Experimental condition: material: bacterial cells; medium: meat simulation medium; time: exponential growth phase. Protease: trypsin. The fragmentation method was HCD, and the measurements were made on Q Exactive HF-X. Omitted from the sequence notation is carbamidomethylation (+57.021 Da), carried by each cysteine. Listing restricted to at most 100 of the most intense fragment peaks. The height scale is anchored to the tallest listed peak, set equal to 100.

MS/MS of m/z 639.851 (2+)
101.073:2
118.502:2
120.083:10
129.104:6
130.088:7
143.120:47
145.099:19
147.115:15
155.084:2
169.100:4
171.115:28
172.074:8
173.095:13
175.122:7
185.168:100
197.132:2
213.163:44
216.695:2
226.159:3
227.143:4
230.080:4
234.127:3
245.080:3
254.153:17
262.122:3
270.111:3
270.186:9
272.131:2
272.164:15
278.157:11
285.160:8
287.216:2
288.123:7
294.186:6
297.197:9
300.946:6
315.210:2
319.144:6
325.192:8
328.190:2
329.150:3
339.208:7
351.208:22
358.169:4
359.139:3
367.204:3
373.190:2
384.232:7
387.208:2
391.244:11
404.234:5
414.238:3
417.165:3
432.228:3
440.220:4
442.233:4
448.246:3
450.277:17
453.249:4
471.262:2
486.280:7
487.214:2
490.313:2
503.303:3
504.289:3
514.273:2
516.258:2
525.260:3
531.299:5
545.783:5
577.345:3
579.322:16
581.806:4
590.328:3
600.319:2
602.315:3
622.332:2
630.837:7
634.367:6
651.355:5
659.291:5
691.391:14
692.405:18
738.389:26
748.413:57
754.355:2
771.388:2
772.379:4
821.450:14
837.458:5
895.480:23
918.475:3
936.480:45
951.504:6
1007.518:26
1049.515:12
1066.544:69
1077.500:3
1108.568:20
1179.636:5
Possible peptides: {"VLGNFGGGSVLMK": "probable", "VLDNVSFTLDR": "unlikely"}
PTMs: none
Chemical formula: C57H95N15O16S
Theoretical neutral mass: 1277.6802 Da
Bond coverage: 12 of 12
Observed mass: 1277.687 Da
Order taken from the database: none
Fragment assignments, taking the likeliest candidate: 120.083 imm F, 129.104 y1-H2O, 130.088 y1-NH3, 147.115 y1, 172.074 internal GN, 185.168 a2, 213.163 b2, 234.127 internal NF-CO, 262.122 internal NF, 270.186 b3, 278.157 y2, 285.160 internal LGN, 319.144 internal GNF, 367.204 b4-NH3, 384.232 b4, 391.244 y3, 432.228 internal LGNF, 448.246 y9^2+, 490.313 y4, 503.303 a5, 514.273 b5-NH3, 525.260 y11-NH3^2+, 531.299 b5, 577.345 y5, 581.806 y12-NH3^2+, 634.367 y6, 691.391 y7, 748.413 y8, 771.388 b9-H2O, 772.379 b9-NH3, 895.480 y9, 1049.515 y11-NH3, 1066.544 y11, 1179.636 y12
Another precursor seems to contribute: GLTADEIEVGFK, charge 2, m/z 639.84; its peaks: 171.115 b2, 272.164 b3, 294.186 y2, 351.208 y3, 450.277 y4, 579.322 y5, 692.405 y6, 821.450 y7, 936.480 y8, 1007.518 y9, 1108.568 y10